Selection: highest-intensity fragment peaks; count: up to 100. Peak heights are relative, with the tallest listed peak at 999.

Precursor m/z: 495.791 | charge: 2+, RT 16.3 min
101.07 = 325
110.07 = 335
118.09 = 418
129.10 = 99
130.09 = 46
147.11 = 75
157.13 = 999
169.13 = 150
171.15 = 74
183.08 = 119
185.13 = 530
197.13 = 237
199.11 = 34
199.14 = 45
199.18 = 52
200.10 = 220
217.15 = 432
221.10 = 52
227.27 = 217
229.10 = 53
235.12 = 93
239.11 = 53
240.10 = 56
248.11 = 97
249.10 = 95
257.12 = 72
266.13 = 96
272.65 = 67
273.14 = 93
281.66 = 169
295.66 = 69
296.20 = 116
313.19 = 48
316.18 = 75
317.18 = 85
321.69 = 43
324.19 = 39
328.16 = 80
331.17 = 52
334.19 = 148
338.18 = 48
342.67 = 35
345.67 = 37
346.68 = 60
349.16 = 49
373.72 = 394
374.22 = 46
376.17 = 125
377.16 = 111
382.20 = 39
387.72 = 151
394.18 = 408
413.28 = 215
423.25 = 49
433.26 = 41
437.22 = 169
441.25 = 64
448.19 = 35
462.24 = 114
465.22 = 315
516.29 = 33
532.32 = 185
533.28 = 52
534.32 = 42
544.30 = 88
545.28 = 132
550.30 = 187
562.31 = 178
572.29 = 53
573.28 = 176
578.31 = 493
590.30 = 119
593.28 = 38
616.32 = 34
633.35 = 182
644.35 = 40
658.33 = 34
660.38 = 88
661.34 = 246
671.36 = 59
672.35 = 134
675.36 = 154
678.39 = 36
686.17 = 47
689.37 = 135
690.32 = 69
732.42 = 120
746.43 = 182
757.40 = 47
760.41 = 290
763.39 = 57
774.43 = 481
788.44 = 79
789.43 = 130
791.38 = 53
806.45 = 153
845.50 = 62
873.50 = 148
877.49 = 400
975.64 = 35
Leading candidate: LAQQHPVVV
Match confidence: 0.99
Not ruled out: nothing close
PTMs: none
Elemental formula: C45H75N13O12
Calculated monoisotopic mass: 989.5658 Da
Explained intensity: 51%
Bond coverage: 8 of 8
Ion assignments: imm. Q (101.07), imm. H (110.07), y1 (118.09), a2 (157.13), b2 (185.13), y2-H2O (199.14), y2 (217.15), int(PVV) (296.20), b3 (313.19), int(AQQ) (328.16), int(HPV) (334.19), b6 2+ (338.18), b7 2+ (387.72), int(QQH) (394.18), y4 (413.28), int(HPVV) (433.26), b4 (441.25), int(AQQH) (465.22), b5 (578.31), b6-NH3 (658.33), b6 (675.36), y6 (678.39), a7 (746.43), b7-NH3 (757.40), b7 (774.43), y7-NH3 (789.43), y7 (806.45), a8 (845.50), b8 (873.50), y8 (877.49)

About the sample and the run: For digestion, trypsin was used. The method of fragmentation was HCD.